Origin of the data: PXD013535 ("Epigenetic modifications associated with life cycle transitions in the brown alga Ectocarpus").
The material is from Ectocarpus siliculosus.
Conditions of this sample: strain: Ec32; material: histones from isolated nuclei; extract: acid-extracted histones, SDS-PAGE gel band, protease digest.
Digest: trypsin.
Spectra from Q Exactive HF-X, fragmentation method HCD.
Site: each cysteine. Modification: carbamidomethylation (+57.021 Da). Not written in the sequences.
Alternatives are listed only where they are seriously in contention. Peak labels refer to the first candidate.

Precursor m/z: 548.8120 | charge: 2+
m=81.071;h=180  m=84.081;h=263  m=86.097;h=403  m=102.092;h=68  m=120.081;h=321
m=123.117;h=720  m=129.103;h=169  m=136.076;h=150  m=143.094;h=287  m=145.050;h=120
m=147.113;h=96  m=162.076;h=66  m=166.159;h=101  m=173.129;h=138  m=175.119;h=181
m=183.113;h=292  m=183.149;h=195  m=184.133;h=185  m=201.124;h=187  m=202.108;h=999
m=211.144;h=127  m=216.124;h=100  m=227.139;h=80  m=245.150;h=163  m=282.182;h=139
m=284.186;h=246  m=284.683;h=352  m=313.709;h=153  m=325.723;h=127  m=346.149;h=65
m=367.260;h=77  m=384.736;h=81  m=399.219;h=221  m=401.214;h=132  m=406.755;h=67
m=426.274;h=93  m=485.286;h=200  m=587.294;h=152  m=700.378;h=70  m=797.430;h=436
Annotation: 175.119 [y1 +R] | 401.214 [y3 +PE] | 587.294 [y4 +W] | 700.378 [y5 +L] | 797.430 [y6 +P] | 399.219 [y6(2+)] | 201.124 [b2 +VT] | 183.113 [b2-18] | 282.182 [b3-18] | 173.129 [a2] | 86.097 [imm. L/I]
ID: VTVPLWPER
Confidence: 0.99
Alternative assignments: none
Modified residues: none
Calculated mass: 1095.6077 Da
Matched intensity: 29%
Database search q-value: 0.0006
From protein: G-rich sequence factor 1 (Esi_0003_0002, D7FVS6)
Residues: 151-159